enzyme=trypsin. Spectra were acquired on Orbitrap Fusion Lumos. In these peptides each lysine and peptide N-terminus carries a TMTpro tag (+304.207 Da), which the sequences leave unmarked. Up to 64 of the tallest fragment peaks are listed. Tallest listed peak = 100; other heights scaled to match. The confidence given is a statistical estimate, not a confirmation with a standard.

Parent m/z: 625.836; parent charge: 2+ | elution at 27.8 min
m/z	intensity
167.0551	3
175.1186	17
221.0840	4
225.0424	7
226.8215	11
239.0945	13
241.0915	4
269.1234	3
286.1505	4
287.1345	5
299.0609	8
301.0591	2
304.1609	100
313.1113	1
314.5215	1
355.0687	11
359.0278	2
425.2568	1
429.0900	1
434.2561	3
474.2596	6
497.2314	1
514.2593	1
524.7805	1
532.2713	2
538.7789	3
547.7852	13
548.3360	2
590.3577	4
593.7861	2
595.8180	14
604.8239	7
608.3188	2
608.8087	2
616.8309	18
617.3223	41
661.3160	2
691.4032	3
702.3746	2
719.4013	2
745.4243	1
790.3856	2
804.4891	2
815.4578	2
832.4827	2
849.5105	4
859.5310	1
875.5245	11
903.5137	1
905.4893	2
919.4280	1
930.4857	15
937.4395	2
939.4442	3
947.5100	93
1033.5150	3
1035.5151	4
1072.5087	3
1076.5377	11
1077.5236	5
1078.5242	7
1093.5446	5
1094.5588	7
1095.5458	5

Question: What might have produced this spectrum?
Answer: ERELDER
Probability: 98%
Alternatives: n/a

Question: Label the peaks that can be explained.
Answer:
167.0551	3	?
175.1186	17	y1
221.0840	4	?
225.0424	7	?
226.8215	11	?
239.0945	13	?
241.0915	4	?
269.1234	3	?
286.1505	4	y2-H2O
287.1345	5	y2-NH3
299.0609	8	?
301.0591	2	?
304.1609	100	y2
313.1113	1	?
314.5215	1	?
355.0687	11	?
359.0278	2	?
425.2568	1	?
429.0900	1	?
434.2561	3	b1
474.2596	6	b5^2
497.2314	1	?
514.2593	1	y4-H2O
524.7805	1	?
532.2713	2	y4
538.7789	3	b6^2
547.7852	13	?
548.3360	2	?
590.3577	4	b2
593.7861	2	?
595.8180	14	?
604.8239	7	?
608.3188	2	?
608.8087	2	?
616.8309	18	p-H2O^2
617.3223	41	p-NH3^2
661.3160	2	y5
691.4032	3	a3
702.3746	2	b3-NH3
719.4013	2	b3
745.4243	1	?
790.3856	2	?
804.4891	2	a4
815.4578	2	b4-NH3
832.4827	2	b4
849.5105	4	?
859.5310	1	?
875.5245	11	?
903.5137	1	?
905.4893	2	?
919.4280	1	?
930.4857	15	b5-NH3
937.4395	2	?
939.4442	3	?
947.5100	93	b5
1033.5150	3	?
1035.5151	4	?
1072.5087	3	?
1076.5377	11	?
1077.5236	5	?
1078.5242	7	?
1093.5446	5	?
1094.5588	7	?
1095.5458	5	?